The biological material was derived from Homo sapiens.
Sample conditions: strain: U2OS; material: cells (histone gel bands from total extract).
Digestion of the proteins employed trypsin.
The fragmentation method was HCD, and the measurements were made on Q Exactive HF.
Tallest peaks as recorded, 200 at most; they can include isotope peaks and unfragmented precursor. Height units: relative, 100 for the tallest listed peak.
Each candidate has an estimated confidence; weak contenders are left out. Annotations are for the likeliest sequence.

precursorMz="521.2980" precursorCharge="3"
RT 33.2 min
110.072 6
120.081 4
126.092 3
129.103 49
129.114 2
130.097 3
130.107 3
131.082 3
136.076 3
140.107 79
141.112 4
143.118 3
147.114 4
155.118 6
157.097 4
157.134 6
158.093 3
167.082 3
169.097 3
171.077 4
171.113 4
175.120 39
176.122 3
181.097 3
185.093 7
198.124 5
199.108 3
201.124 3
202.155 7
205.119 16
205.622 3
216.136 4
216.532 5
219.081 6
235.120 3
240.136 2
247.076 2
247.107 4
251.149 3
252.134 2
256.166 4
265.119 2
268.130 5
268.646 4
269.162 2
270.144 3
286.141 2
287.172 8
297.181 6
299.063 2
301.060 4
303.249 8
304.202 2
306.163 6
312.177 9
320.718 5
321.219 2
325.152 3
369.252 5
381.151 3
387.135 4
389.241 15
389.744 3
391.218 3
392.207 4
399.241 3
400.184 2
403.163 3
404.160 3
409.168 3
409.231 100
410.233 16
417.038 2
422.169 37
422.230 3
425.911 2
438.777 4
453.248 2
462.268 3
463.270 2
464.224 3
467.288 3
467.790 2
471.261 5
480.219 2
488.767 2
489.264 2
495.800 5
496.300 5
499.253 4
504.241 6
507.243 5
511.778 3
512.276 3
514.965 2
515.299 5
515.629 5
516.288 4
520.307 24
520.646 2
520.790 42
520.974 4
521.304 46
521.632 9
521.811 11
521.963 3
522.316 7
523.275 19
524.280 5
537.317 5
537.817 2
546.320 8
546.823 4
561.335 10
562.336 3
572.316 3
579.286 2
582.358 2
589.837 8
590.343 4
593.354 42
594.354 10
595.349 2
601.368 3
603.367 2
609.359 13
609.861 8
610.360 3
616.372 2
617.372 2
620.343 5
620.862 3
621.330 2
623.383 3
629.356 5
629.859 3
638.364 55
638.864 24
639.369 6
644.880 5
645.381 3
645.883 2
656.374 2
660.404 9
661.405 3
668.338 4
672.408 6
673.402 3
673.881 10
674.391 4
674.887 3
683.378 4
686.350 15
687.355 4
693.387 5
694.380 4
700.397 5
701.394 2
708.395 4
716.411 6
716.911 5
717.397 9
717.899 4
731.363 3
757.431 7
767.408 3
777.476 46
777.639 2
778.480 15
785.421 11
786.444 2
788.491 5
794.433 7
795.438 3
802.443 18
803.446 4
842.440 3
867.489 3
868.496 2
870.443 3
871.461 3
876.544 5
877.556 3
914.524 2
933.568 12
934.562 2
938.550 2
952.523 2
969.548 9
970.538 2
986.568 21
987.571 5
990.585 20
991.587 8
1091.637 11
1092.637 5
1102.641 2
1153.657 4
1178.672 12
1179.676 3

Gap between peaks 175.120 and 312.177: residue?
Subtraction gives 137.057, which matches the residue mass of histidine (H) (137.059).

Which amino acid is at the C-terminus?
R (arginine).

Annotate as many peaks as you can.
175.12 [y1], 312.18 [y2], 409.23 [y3], 205.12 [y3++], 593.35 [y4], 297.18 [y4++], 777.48 [y5], 389.24 [y5++], 876.54 [y6], 438.78 [y6++], 933.57 [y7], 467.29 [y7++], 990.59 [y8], 495.80 [y8++], 1091.64 [y9], 546.32 [y9++], 1178.67 [y10], 589.84 [y10++], 638.36 [y11++], 425.91 [y11+++], 673.88 [y12++], 717.40 [y13++], 216.14 [b2], 287.17 [b3], 471.26 [b5], 686.35 [b8], 785.42 [b9], 969.55 [b10], 1153.66 [b11], 158.09 [y1-NH3], 391.22 [y3-H2O], 392.21 [y3-NH3], 537.32 [y9-H2O++], 629.36 [y11-H2O++], 708.40 [y13-H2O++], 198.12 [b2-H2O], 199.11 [b2-NH3], 269.16 [b3-H2O], 270.14 [b3-NH3], 453.25 [b5-H2O], 306.16 [b7-H2O++], 668.34 [b8-H2O], 767.41 [b9-H2O], 952.52 [b10-NH3], 515.30 [parent-H2O+++], 515.63 [parent-NH3+++], 521.30 [parent+++], 129.10 [internal GV-CO], 157.10 [internal GV], 167.08 [internal PS-H2O], 169.10 [internal AP], 185.09 [internal PS], 235.12 [internal PH], 268.13 [internal PST-H2O], 286.14 [internal PST], 369.25 [internal K(+56.03)K(+56.03)], 400.18 [internal PSTGG], 499.25 [internal PSTGGV], 603.37 [internal K(+56.03)K(+56.03)PH], 110.07 [imm(H)], 129.11 [imm(R)], 130.11 [internal GV-CO M+1], 176.12 [y1 M+1], 205.62 [y3++ M+1], 389.74 [y5++ M+1], 410.23 [y3 M+1], 467.79 [y7++ M+1], 496.30 [y8++ M+1], 537.82 [y9-H2O++ M+1], 546.82 [y9++ M+1], 590.34 [y10++ M+1], 594.35 [y4 M+1], 629.86 [y11-H2O++ M+1], 638.86 [y11++ M+1], 639.37 [y11++ M+2], 687.36 [b8 M+1], 717.90 [y13++ M+1], 778.48 [y5 M+1], 991.59 [y8 M+1], 1092.64 [y9 M+1], 1179.68 [y10 M+1]

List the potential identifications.
KSAPSTGGVK(+56.03)K(+56.03)PHR
Conf.: good, 90%
Could also be: none close